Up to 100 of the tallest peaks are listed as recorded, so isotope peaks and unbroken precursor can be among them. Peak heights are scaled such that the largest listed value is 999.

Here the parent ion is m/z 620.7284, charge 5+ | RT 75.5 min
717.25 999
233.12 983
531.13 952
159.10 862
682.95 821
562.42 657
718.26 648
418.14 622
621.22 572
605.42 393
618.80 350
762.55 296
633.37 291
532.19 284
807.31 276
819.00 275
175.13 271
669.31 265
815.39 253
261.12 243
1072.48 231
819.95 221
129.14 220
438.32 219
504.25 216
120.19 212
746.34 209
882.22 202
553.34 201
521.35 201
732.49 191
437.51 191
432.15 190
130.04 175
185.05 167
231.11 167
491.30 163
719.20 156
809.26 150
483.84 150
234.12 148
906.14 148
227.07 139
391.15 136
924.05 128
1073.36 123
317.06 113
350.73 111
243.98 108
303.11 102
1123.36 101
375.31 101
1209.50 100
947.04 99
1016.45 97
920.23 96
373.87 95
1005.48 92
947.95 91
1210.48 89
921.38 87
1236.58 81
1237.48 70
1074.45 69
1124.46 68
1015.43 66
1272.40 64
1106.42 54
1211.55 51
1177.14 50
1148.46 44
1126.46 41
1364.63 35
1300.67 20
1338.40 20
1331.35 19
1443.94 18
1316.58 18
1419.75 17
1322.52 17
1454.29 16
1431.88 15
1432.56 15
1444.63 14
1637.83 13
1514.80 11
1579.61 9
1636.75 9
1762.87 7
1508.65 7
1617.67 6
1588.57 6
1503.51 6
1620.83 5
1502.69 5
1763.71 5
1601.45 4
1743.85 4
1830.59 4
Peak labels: 175.13 [y(1)], 418.14 [y(3)], 531.13 [y(4)], 717.25 [y(5)], 1015.43 [y(8)], 1072.48 [y(9)], 1209.50 [y(10)], 605.42 [y(10)^2], 669.31 [y(11)^2], 762.55 [y(13)^2], 1636.75 [y(14)], 819.00 [y(14)^2], 261.12 [b(2)], 491.30 [b(4)], 1123.36 [b(9)], 562.42 [b(9)^2], 1236.58 [b(10)], 1364.63 [b(11)], 682.95 [b(11)^2], 732.49 [b(12)^2], 1762.87 [b(15)], 882.22 [b(15)^2], 1106.42 [b(9)-17], 815.39 [b(14)-18^2], 1005.48 [b(17)-18^2], 1126.46 [b(20)-18^2], 233.12 [a(2)], 159.10 [imm(W)], 532.19 [y(4) 13C], 1073.36 [y(9) 13C], 1124.46 [b(9) 13C], 1210.48 [y(10) 13C], 1237.48 [b(10) 13C], 1763.71 [b(15) 13C]
Likeliest peptide: FIDDPRHIEIQVLADKHGNALWLNER
Estimated confidence: very strong
Chemical formula: C139H215N41O40; Monoisotopic mass: 3098.6050 Da; Error: +0.2 ppm; Explained intensity: 57%; Backbone bonds with an ion: 15 of 25; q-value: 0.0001; From protein: Propionyl-CoA carboxylase alpha chain, mitochondrial (pcca.L, A0A1L8HH71); Residues: 259-284; Observed mass: 3098.606 Da; Order not fixed by the main ion series: F1-I2, P5-E9, A14-D15, N19-L21, N24-E25

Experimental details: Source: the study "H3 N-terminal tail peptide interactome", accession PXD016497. The origin of the sample is Xenopus laevis. Conditions of this sample: material: egg extract; extract: biotinylated H3.3 N-terminal tail peptide pull-down, streptavidin beads. The digest was prepared with trypsin. Fragmentation by HCD; spectra measured on Orbitrap Fusion. MS2 resolution: low (0.5 m/z tolerance).